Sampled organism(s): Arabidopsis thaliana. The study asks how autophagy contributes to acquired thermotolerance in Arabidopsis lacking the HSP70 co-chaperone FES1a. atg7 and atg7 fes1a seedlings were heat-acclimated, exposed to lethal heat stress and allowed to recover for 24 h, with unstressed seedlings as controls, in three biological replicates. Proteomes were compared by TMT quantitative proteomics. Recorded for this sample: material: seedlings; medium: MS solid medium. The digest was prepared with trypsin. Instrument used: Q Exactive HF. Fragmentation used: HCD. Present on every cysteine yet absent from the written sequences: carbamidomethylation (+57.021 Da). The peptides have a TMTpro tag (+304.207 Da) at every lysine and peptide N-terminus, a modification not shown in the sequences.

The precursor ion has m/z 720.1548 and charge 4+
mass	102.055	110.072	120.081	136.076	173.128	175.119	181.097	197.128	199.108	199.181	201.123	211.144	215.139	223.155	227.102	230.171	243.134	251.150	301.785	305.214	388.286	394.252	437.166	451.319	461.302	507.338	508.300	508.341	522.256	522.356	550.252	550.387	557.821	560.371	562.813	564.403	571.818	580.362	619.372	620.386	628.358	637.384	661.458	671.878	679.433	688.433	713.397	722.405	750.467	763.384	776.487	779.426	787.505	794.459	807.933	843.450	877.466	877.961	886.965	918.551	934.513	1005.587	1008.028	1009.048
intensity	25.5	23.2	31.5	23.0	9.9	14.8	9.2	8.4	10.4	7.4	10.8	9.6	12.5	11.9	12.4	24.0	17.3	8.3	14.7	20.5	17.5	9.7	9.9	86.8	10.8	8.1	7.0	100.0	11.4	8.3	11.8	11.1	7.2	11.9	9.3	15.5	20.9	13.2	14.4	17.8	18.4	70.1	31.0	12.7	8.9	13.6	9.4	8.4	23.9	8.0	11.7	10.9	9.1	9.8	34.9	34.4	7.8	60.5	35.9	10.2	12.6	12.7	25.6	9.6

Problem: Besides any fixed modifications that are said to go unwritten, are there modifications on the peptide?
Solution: No modification to report.

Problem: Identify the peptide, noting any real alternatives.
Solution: VGVAGVMSHISTGGGASLELLEGK
Assignment confidence: 99%

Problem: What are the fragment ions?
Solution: 451.32 (y(1)), 508.34 (y(2)), 637.38 (y(3)), 750.47 (y(4)), 461.30 (b(2)), 560.37 (b(3)), 688.43 (b(5)), 787.51 (b(6)), 918.55 (b(7)), 1005.59 (b(8)), 571.82 (b(9)++), 628.36 (b(10)++), 671.88 (b(11)++), 722.41 (b(12)++), 779.43 (b(14)++), 807.93 (b(15)++), 843.45 (b(16)++), 886.97 (b(17)++), 1008.03 (b(19)++), 619.37 (y(3)-H2O), 562.81 (b(9)-H2O++), 713.40 (b(12)-H2O++), 877.96 (b(17)-H2O++), 934.51 (b(18)-H2O++), 173.13 (int. IS-CO), 201.12 (int. IS), 215.14 (int. LE-CO), 223.16 (int. HI-CO), 243.13 (int. LE), 251.15 (int. HI), 102.06 (imm E), 110.07 (imm H), 305.21 (tag ion)

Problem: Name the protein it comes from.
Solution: Phosphoglycerate kinase 1, chloroplastic (PGK1, Q9LD57), residues 442 to 465; number of other genes with the same peptide: 2.